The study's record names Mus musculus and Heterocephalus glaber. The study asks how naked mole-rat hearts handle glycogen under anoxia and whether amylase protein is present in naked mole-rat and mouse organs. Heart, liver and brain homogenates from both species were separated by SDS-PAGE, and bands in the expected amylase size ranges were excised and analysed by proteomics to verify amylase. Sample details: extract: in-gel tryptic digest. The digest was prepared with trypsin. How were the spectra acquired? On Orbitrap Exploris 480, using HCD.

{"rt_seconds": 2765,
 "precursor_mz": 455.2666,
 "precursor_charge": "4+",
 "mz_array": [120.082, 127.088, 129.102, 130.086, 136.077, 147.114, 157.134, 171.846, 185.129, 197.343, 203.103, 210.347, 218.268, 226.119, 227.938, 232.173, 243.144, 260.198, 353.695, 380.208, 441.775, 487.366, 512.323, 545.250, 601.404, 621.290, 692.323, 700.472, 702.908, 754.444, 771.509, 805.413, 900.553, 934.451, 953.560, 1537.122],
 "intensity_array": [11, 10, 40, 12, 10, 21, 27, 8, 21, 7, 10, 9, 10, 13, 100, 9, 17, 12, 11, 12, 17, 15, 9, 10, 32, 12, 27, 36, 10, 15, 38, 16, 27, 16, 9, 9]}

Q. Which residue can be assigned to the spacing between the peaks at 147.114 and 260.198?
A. Subtraction gives 113.084, which matches the residue mass of leucine or isoleucine (L/I) (113.084).

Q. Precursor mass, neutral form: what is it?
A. The m/z less the proton mass (1.00728), all multiplied by 4, is 1817.037 Da.

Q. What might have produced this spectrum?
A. IATEKDFLEAVNKVIK [99%]

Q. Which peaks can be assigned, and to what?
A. 120.082 (immonium F); 129.102 (y1-H2O); 130.086 (y1-NH3); 147.114 (y1); 157.134 (a2); 185.129 (b2); 243.144 (int. NK); 260.198 (y2); 441.775 (y8-H2O++); 487.366 (y4); 601.404 (y5); 700.472 (y6); 771.509 (y7); 805.413 (b7); 900.553 (y8)

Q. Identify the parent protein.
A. 26S proteasome regulatory subunit 7 (Psmc2, P46471, Mus musculus), residues 403 to 418; number of other genes with the same peptide: 1.

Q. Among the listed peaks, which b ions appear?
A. b2 and b7.

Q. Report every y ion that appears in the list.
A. y1, y2, y4, y5, y6, y7 and y8.

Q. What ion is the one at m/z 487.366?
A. The m/z 487.366 peak is y4, meaning the last 4 residues (KVIK), charge 1+.